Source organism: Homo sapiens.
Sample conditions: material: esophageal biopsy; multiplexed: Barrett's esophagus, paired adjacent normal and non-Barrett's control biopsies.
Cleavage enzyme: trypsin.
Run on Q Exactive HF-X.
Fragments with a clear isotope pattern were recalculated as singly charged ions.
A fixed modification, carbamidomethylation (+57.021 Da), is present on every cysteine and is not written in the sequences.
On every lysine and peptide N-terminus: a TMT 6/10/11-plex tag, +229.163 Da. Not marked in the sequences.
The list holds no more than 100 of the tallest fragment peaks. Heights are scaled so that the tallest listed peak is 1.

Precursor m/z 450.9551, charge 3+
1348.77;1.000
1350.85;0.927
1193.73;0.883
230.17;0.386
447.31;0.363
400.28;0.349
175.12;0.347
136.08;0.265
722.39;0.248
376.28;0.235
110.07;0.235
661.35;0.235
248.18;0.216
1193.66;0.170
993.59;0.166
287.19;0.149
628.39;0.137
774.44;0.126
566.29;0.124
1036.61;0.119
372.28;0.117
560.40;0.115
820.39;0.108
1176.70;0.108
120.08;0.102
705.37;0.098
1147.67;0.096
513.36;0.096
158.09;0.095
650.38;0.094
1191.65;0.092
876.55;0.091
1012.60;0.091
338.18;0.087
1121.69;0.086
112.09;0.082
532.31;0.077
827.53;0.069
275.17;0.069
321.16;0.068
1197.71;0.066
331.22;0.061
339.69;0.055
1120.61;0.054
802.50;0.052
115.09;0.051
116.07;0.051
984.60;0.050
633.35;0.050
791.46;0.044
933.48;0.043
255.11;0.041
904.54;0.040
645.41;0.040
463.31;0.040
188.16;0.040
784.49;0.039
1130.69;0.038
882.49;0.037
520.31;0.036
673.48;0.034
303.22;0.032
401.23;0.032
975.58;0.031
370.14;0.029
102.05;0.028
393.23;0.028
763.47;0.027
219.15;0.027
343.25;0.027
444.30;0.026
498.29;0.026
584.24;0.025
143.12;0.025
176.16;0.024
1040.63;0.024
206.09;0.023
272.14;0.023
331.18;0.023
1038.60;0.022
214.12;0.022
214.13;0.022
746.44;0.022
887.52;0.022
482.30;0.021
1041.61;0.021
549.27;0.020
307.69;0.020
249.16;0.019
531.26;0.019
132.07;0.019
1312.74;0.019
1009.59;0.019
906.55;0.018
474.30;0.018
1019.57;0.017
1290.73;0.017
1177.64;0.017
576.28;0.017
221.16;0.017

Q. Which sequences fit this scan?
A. YRELLAK (confidence 0.99)

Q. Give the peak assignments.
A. 1350.85 precursor; 230.17 intact tag; 447.31 y2; 136.08 imm(Y); 376.28 y1; 661.35 b3-17; 774.44 b4-17; 560.40 y3; 650.38 a3; 876.55 a5; 112.09 imm(R-17); 532.31 b2-17; 275.17 b2^2+; 339.69 b3^2+; 791.46 b4; 904.54 b5; 673.48 y4; 975.58 b6; 102.05 imm(E); 393.23 b1; 763.47 a4; 331.18 b3-17^2+; 887.52 b5-17

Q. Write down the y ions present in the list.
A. y1, y2, y3 and y4.

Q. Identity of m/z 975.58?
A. m/z 975.58 is identified as b6, representing the first 6 residues (YRELLA), charge 1+.

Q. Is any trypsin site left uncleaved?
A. Missed after R2; count 1.

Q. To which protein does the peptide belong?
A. Calpastatin (CAST, P20810), residues 205 to 211.